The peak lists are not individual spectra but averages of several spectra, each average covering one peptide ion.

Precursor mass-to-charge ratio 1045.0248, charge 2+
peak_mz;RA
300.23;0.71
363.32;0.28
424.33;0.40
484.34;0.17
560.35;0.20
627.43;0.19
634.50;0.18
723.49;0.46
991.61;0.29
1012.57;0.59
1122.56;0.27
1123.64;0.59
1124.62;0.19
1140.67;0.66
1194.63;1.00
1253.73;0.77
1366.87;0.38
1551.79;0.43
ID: DAIFEFLLQC[Carbamidomethyl]TEQLPHK [probable]
Intensity explained: 66%
Residues the ladder does not order: D1-I3, F4-F6, C10-K17
Annotation: 1253.73 = y10; 300.23 = b3; 1140.67 = y9; 1012.57 = y8; 1123.64 = y9-NH3; 723.49 = b6; 1366.87 = y11; 363.32 = y3-H2O; 1122.56 = y9-H2O; 627.43 = y10(2+); 1124.62 = y9-NH3+i

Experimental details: Species: Zea mays. Fragmentation | HCD. The fragment scans are low resolution (about ±0.5 m/z).